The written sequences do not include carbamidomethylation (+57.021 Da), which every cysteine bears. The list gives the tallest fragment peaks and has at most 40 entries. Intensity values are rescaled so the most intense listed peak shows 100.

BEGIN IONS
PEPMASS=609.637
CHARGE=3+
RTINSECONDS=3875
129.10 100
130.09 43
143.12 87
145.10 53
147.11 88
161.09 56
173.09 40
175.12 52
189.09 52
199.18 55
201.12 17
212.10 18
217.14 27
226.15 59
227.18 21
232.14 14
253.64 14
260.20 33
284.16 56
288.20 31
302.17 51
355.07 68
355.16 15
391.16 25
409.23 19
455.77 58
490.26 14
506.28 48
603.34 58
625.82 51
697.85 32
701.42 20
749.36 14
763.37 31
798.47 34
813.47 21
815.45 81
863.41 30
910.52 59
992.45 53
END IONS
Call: TSIMGSPNSHPSEELLK
Assignment confidence: 90%
Modified residues: none
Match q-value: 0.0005
Cleavage: one end was not made by the enzyme
Labelled peaks: 129.10 [y1-H2O+] | 130.09 [y1-NH3+] | 147.11 [y1+] | 161.09 [a2+] | 189.09 [b2+] | 260.20 [y2+] | 284.16 [b3-H2O+] | 302.17 [b3+] | 625.82 [y11++] | 697.85 [y13++] | 763.37 [y14++] | 815.45 [y7+]

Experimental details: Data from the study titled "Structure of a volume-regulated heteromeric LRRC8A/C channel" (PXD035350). Species listed for the study: Homo sapiens and Mus musculus. Protease for the digest: trypsin. Analysis was carried out on Orbitrap Exploris 480.